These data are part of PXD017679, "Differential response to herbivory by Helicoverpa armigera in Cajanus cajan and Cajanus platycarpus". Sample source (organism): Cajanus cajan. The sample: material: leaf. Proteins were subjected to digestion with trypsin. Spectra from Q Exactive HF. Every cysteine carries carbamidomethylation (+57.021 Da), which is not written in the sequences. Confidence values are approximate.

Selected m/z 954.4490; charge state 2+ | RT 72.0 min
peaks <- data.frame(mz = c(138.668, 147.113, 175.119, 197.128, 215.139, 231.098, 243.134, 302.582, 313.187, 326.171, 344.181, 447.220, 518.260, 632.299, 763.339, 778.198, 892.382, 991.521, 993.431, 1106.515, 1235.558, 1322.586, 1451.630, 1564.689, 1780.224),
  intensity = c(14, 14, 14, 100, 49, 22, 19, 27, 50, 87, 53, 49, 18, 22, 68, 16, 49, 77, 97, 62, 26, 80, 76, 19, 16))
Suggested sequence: LTEIESELTEMNANGEK
Match confidence: confident, 99%
Mass error: +0.2 ppm | Backbone bonds with an ion: 13 of 16 | Taxon: Cajanus cajan | Measured neutral mass: 1906.883 Da
Peaks accounted for: 147.11: y1 | 197.13: b2-H2O | 215.14: b2 | 231.10: internal-TE | 243.13: internal-EI | 326.17: b3-H2O | 344.18: b3 | 447.22: y4 | 518.26: y5 | 632.30: y6 | 763.34: y7 | 892.38: y8 | 993.43: y9 | 1106.52: y10 | 1235.56: y11 | 1322.59: y12 | 1451.63: y13